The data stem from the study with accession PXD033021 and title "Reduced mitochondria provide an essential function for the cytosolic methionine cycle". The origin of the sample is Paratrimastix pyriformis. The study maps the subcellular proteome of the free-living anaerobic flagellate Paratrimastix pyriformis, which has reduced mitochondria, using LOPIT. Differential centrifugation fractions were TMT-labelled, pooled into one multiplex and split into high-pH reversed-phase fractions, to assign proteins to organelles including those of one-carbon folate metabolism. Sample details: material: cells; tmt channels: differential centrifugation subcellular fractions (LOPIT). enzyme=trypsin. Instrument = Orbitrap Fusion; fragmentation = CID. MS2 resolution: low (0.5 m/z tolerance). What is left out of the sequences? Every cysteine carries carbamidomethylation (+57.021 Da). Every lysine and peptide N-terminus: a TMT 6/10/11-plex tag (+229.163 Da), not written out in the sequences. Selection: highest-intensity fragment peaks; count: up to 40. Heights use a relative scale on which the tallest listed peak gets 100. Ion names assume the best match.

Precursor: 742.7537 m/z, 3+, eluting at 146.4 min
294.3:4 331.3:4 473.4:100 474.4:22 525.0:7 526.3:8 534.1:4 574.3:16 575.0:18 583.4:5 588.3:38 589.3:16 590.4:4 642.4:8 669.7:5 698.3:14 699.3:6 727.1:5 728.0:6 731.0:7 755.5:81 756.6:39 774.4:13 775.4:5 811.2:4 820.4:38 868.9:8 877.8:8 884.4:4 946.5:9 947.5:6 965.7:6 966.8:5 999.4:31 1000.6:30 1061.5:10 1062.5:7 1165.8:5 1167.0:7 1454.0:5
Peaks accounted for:
  473.4 y2
  588.3 y3
  774.4 y4
  946.5 y6
  1061.5 y7
  331.3 b1
  642.4 b4
  755.5 b5
  965.7 b7
  534.1 b8 2+
  1165.8 b9
  583.4 b9 2+
  727.1 b12 2+
  820.4 b13 2+
  877.8 b14 2+
  525.0 b8-H2O 2+
  574.3 b9-H2O 2+
  868.9 b14-H2O 2+ or b14-NH3 2+
  474.4 y2 13C
  589.3 y3 13C
  756.6 b5 13C
  775.4 y4 13C
  1062.5 y7 13C
First choice: TPLTIPLTVDGDWDPK (99%)
Modifications: only the fixed ones | Elemental formula: C97[13C]8H166N20[15N]2O30 | Calculated monoisotopic mass: 2225.2349 Da | Matched intensity: 73% | Backbone bonds with an ion: 10 of 15 | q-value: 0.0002 | Source protein: Tenascin (PAPYR_951, A0ABQ8UT77) | Residues: 647-662 | Observed mass: 2225.239 Da | Residues whose order the peaks leave open: P2-T4, P6-L7, G11-D12, P15-K16